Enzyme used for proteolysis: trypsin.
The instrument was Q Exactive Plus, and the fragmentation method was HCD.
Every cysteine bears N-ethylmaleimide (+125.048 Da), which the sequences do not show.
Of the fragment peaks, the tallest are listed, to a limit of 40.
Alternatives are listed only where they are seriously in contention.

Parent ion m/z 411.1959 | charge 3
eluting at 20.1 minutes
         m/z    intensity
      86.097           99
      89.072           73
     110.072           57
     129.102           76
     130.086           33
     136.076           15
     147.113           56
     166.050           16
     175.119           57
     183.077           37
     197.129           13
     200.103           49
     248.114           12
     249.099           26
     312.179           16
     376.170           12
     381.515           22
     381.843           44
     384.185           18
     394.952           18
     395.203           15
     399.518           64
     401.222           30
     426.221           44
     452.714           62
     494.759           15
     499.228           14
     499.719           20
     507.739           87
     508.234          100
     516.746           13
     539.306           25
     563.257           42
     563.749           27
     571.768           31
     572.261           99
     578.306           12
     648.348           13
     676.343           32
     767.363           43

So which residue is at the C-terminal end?
It is arginine (R).

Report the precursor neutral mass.
M = (m/z − 1.00728) × 3 = 1230.566 Da.

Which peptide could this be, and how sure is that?
AQQHCINHR (prob. 99%)

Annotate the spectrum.
L/I immonium (86.097) | H immonium (110.072) | y1 (175.119) | b2-NH3 (183.077) | b2 (200.103) | y2 (312.179) | y5++ (384.185) | y3 (426.221) | y6++ (452.714) | y7-NH3++ (508.234) | y7++ (516.746) | y4 (539.306) | y8-NH3++ (572.261) | y5 (767.363)